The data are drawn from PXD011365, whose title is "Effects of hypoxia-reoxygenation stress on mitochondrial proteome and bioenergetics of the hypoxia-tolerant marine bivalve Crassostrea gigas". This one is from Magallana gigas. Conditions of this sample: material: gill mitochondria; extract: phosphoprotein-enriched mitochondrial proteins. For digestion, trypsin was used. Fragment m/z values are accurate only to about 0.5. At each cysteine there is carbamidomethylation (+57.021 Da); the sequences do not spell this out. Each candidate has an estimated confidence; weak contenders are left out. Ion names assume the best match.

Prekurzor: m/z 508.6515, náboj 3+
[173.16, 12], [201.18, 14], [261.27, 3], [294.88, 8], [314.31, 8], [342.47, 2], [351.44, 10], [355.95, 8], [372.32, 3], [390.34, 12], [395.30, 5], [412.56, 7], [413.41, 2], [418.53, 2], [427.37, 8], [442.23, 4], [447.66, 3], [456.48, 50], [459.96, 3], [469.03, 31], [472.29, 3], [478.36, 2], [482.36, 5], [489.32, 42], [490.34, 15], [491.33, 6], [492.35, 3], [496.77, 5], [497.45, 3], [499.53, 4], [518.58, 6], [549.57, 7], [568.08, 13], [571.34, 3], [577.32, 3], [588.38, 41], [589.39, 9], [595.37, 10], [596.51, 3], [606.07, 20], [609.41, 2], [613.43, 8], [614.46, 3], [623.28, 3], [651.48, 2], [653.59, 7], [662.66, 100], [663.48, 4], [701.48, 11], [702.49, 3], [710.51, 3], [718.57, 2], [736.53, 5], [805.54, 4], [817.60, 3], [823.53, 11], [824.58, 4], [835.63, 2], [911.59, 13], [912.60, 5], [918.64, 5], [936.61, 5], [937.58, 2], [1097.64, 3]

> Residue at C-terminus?
It is lysine (K).

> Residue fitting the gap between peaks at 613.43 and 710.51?
gap=97.08; residue=proline (P); residue mass=97.05

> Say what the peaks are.
a2: 173.16
b2: 201.18
y2: 261.27
y5^2+: 294.88
b3: 314.31
y6^2+: 351.44
b7^2+: 355.95
y3-H2O: 372.32
y3: 390.34
b4: 427.37
y8^2+: 456.48
b9^2+: 469.03
y4-NH3: 472.29
y4: 489.32
y4 iso1: 490.34
b10^2+: 518.58
y10^2+: 549.57
b11^2+: 568.08
y5-NH3: 571.34
y5: 588.38
y5 iso1: 589.39
b6-H2O: 595.37
b6-H2O iso1: 596.51
y11^2+: 606.07
b6: 613.43
b6 iso1: 614.46
y12^2+: 662.66
y6: 701.48
y6 iso1: 702.49
b7: 710.51
b8-H2O: 805.54
b8: 823.53
b8 iso1: 824.58
y8: 911.59
y8 iso1: 912.60
b9-H2O: 918.64
b9: 936.61
b9 iso1: 937.58
y10: 1097.64

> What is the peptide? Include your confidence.
SILLSVPLLVVENK (99%)

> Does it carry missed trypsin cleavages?
No, none.

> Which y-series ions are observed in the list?
y2, y3, y4, y5, y6, y8, y10, y11 and y12.